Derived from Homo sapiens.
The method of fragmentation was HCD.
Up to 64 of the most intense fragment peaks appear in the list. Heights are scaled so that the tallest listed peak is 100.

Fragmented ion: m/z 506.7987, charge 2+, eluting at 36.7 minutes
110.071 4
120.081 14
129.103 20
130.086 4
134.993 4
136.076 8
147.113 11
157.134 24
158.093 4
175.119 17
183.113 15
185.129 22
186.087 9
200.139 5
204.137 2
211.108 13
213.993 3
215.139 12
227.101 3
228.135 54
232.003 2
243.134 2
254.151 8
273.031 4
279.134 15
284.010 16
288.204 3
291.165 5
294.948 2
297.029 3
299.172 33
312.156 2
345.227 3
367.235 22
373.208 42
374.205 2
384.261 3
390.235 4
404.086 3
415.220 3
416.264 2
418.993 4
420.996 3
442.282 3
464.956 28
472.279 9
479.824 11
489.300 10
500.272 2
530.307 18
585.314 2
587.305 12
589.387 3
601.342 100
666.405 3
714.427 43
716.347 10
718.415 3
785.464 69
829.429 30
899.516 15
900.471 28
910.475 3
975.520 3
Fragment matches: 157.134 = internal-AI-CO; 158.093 = y1-NH3; 175.119 = y1; 185.129 = internal-AI; 186.087 = internal-NA; 200.139 = a2; 211.108 = b2-NH3; 228.135 = b2; 288.204 = y2; 299.172 = b3; 416.264 = y3; 530.307 = y4; 601.342 = y5; 714.427 = y6; 785.464 = y7
Sequences that fit:
* LNAIANQLR	0.99
PTMs: none | Precursor mass error: +0.3 ppm | Bonds covered: 7 of 8 | From protein: CCR4-NOT transcription complex subunit 1 (CNOT1, A5YKK6) | Precursor neutral mass: 1011.583 Da